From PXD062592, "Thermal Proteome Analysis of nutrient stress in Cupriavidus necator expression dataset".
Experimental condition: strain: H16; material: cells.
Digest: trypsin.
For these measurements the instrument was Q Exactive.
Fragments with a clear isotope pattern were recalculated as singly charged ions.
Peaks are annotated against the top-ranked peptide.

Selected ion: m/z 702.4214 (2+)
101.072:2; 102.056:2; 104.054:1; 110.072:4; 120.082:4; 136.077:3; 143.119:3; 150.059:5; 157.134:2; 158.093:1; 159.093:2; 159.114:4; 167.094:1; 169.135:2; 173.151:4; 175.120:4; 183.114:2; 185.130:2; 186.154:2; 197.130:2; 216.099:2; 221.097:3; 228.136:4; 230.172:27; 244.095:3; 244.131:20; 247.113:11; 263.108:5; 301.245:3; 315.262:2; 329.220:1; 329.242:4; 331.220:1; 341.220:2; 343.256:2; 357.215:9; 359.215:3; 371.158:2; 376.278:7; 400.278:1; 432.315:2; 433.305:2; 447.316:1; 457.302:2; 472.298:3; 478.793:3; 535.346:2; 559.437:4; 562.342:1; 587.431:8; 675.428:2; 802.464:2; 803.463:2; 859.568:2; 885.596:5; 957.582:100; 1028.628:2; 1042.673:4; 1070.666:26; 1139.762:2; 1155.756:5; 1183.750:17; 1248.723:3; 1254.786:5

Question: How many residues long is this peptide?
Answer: It contains 9 residues.

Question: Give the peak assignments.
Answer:
150.06  y1 +M
221.10  y2 +A
587.43  b1 +(tmt)-K(tmt)
957.58  b5
1070.67  b6 +I
1183.75  b7 +L
1254.79  b8 +A
559.44  a1
1042.67  a6
1155.76  a7
157.13  internal LA-CO
185.13  internal LA
371.16  internal PTGD
104.05  imm(M)
230.17  whole tag

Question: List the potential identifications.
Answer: (tmt)-K(tmt)PTGDILAM
Reliability: fairly high
Competing matches: none found